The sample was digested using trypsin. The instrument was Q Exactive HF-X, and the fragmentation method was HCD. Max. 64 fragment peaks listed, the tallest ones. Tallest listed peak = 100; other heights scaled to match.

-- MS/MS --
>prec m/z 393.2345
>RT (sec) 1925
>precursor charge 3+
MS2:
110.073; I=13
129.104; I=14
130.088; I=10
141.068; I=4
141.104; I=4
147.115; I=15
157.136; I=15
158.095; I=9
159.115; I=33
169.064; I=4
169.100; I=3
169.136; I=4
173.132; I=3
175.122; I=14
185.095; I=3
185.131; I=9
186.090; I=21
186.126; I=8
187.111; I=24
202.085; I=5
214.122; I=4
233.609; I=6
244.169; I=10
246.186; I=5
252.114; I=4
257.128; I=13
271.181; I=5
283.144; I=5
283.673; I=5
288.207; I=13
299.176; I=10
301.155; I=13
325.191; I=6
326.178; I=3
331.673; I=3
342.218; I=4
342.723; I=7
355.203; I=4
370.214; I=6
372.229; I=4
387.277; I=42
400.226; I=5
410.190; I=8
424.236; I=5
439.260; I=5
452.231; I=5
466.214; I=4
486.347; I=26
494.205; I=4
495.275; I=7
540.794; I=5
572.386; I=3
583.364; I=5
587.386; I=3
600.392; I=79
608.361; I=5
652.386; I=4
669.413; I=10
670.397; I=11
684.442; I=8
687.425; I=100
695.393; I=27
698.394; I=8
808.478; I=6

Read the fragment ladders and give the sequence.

The neutral mass is 1176.682 Da for the 3+ precursor at m/z 393.2345.

y series from the C-terminal end, starting value H2O + H+ (19.018):
y1 147.115: +128.097 = K
y2 244.169: +97.054 = P
y4 495.275: +251.106 = possibly H + N (order not shown)
y5 608.361: +113.086 = L/I
y6 695.393: +87.032 = S
y7 808.478: +113.085 = L/I
Last y ion to MH+: 369.21 = residues not identified by this step

b ions in order from the N-terminus, measured from a proton (1.007):
b2 185.131: +184.124 = possibly A + L/I (order not shown)
b3 299.176: +114.045 = N
b4 370.214: +71.038 = A

Reading, N- to C-terminus: <gap 184.124>NALSL<gap 251.106>PK (unresolved stretches are given as masses). Leu and Ile weigh the same, so both are written L.

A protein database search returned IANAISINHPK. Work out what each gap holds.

- IA: calculated 184.121, observed 184.124
- NH: calculated 251.102, observed 251.106
Calculated mass 1176.662 Da; observed 1176.682 Da.

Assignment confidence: near certain
Marked peaks:
110.073 imm(H)
129.104 y1-H2O
130.088 y1-NH3
147.115 y1
157.136 a2
185.131 b2
244.169 y2
271.181 a3
299.176 b3
342.218 a4
370.214 b4
495.275 y4
608.361 y5
695.393 y6
808.478 y7
Apparently also in the isolation window: VSNVVIR, charge 2, m/z 393.75; its peaks: y1 175.122, b2 187.111, y2 288.207, b3 301.155, y3 387.277, b4 400.226, y4 486.347, y5 600.392, y6 687.425